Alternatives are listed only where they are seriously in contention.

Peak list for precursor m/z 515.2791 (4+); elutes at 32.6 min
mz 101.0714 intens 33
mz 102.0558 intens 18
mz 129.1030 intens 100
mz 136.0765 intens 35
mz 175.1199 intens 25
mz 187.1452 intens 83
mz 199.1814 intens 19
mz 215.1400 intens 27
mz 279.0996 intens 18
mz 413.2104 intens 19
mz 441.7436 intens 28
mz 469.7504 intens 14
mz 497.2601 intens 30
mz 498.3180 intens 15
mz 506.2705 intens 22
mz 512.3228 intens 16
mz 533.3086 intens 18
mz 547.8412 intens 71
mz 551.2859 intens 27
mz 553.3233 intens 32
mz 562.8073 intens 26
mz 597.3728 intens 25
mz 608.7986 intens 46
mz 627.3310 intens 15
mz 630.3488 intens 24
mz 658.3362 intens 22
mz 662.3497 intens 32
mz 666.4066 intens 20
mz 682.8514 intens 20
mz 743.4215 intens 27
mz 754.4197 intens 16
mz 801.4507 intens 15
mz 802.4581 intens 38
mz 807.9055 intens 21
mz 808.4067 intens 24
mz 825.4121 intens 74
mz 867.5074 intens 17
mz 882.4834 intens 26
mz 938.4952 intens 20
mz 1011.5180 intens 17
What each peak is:
* 187.1452 = a2
* 825.4121 = y6
* 608.7986 = y9(2+)
* 136.0765 = immonium Y
* 662.3497 = y5
* 215.1400 = b2
* 551.2859 = y8(2+)
* 175.1199 = y1
* 630.3488 = b6
* 808.4067 = y13(2+) iso1
* 658.3362 = y10(2+)
* 807.9055 = y13(2+)
* 938.4952 = y7
* 413.2104 = y6(2+)
* 533.3086 = y4
* 279.0996 = internal-DY
* 102.0558 = immonium E
* 469.7504 = y7(2+)
Matches:
1. TLTKADIVDYIYEKTER (99%)
Elemental formula: C92H148N22O31
Explained intensity: 47%
Measured neutral mass: 2057.087 Da
Residues the ladder does not order: T1-L2, T3-K4, A5-D6, K14-E16

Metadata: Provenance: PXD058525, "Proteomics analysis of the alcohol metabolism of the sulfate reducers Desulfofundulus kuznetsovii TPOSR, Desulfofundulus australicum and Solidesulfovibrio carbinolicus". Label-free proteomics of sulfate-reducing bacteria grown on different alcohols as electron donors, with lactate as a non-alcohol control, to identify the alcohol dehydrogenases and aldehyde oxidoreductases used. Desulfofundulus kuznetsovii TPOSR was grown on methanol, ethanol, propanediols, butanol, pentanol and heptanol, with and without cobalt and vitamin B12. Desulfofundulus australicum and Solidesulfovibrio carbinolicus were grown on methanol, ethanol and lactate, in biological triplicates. The proteins underwent trypsin digestion. The mass spectrometer used was Orbitrap Exploris 480, with HCD as the fragmentation method.